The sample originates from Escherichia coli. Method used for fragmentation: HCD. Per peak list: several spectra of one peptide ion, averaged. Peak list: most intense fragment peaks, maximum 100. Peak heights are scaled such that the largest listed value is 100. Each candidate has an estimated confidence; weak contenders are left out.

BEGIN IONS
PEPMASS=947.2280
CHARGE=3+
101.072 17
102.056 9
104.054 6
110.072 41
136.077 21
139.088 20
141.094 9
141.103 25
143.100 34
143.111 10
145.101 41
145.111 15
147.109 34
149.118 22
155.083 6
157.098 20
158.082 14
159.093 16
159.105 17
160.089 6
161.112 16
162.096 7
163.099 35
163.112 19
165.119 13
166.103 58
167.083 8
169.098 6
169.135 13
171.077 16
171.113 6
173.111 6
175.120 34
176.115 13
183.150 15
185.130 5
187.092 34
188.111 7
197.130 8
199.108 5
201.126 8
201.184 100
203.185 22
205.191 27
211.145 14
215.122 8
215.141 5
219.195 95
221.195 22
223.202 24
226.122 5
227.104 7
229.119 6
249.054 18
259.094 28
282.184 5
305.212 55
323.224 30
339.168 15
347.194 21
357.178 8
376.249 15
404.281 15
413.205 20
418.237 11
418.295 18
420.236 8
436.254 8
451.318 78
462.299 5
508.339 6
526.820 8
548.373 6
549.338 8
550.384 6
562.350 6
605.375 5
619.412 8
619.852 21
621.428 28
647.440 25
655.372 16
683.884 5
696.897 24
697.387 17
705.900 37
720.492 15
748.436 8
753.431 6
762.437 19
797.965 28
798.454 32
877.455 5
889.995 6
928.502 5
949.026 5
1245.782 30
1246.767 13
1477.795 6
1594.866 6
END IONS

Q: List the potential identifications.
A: [+304.2054]-WK[+304.2054]EGEATLAPSLDLVGK[+304.2054]I
Match confidence: very high, 99%
Other contenders: none close

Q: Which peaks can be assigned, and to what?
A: cleaved tag = 305.212, b7++ = 705.900, b9++ 13C = 798.454, y9 = 1245.782, b9++ = 797.965, y3 = 621.428, b7-H2O++ = 696.897, b5++ = 619.852, b8++ = 762.437, b7-NH3++ = 697.387, imm(W) = 159.093, b6++ = 655.372, y4 = 720.492, y9 13C = 1246.767, imm(E) = 102.056, b3++ = 526.820, b8-H2O++ = 753.431, b11++ = 889.995, b2++ = 462.299

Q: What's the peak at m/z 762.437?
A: The signal at m/z 762.437 corresponds to b8++, namely the first 8 residues (WKEGEATL), charge 2+.

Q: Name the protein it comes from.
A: Alkyl hydroperoxide reductase C (ahpC, P0AE08), residues 170 to 187.